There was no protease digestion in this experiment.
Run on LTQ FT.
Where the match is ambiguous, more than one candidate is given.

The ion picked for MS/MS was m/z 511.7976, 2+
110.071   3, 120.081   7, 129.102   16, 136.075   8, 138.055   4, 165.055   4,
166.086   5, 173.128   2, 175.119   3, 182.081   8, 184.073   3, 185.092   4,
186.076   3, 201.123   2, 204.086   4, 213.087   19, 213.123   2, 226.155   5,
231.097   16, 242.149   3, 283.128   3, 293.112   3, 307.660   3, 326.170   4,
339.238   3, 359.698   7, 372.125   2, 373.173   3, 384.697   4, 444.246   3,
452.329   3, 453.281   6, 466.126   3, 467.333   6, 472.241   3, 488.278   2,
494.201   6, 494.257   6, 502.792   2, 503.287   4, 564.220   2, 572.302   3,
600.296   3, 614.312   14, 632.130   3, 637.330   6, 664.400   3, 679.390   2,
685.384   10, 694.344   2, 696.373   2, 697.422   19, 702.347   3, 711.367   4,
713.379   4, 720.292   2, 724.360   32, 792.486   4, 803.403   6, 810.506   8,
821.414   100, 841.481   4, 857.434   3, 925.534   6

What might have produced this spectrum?
* PDLPKLKPD (0.98)

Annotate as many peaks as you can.
a2 at 185.09, b2 at 213.09, y2 at 231.10, b3 at 326.17, prec-H2O++ at 502.79, prec-NH3++ at 503.29, b6 at 664.40, y6 at 697.42, y7 at 810.51, y8 at 925.53

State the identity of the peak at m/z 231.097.
The peak at m/z 231.097 is the ion y2, which here means the last 2 residues (PD), charge 1+.

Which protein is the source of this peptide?
Albumin (ALB, P02769, Bos taurus), residues 134 to 142.